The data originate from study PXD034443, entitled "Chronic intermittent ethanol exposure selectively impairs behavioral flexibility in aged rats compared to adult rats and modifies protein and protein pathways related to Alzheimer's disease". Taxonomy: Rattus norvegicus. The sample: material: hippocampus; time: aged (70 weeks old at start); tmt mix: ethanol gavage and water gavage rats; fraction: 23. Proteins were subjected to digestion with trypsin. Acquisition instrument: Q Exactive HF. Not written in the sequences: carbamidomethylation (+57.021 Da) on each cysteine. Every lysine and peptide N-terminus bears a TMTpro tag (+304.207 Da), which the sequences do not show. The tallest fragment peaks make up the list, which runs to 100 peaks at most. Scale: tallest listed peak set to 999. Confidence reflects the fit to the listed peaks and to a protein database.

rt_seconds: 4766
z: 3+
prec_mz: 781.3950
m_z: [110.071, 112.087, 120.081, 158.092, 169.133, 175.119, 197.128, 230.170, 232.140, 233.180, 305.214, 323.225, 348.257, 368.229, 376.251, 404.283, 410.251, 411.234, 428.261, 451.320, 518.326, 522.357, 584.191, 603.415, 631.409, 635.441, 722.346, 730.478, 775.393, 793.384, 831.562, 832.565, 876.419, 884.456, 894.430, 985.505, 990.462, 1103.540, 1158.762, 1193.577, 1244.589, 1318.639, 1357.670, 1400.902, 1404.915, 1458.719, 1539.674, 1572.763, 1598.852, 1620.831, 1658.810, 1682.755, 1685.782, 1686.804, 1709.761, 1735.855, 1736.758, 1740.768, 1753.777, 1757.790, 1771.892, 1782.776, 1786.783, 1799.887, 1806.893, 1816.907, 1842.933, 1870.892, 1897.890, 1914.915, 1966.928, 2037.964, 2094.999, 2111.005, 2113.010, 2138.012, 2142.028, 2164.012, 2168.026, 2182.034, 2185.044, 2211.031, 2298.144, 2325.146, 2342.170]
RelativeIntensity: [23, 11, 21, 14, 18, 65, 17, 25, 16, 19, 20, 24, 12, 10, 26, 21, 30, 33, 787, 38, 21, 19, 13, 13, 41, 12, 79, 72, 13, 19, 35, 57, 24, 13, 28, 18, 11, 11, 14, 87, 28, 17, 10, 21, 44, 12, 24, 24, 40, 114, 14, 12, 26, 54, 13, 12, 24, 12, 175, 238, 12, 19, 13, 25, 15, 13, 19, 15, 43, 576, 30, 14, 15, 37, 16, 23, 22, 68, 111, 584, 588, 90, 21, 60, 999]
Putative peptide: no reliable match
Neutral mass: 2341.163 Da